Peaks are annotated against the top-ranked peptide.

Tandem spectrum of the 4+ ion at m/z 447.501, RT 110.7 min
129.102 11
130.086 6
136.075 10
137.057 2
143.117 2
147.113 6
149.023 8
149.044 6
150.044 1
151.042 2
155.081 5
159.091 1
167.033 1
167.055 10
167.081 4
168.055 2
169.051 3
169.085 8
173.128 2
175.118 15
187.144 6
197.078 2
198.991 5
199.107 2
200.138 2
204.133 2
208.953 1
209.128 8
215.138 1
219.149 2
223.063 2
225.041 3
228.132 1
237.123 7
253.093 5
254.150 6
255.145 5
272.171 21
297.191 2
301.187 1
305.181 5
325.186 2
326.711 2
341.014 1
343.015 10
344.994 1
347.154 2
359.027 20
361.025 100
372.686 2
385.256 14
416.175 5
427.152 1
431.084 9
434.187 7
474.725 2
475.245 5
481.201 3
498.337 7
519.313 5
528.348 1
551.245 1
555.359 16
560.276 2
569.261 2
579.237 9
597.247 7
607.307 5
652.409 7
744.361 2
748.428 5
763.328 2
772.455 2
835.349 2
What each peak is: y1 +R = 175.118 | y2 +P = 272.171 | y3 +L = 385.256 | y4 +I = 498.337 | y5 +G = 555.359 | y6 +P = 652.409 | y6++ = 326.711 | b2 +HD = 253.093 | b4 +LD = 481.201 | y2-NH3 = 255.145 | b8-NH3++ = 474.725 | LGPG internal = 325.186
Call: HDLDKEINLGPGILPR [99%]
Modified residues: none | Monoisotopic mass: 1785.9737 Da | Share of listed intensity explained: 22% | Bond coverage: 8 of 15 | From protein: 2-oxoglutarate dehydrogenase, mitochondrial (KGD1, P20967) | Position in protein: 171-186 | Order not shown by the fragments: H1-D2, L3-D4, K5-G10

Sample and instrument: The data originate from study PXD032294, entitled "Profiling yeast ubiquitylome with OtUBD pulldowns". Biological source: Saccharomyces cerevisiae. The sample: material: whole cell lysate, affinity pulldown eluate; medium: YPD; time: mid-exponential phase. Protease for the digest: trypsin. Which instrument? Q Exactive.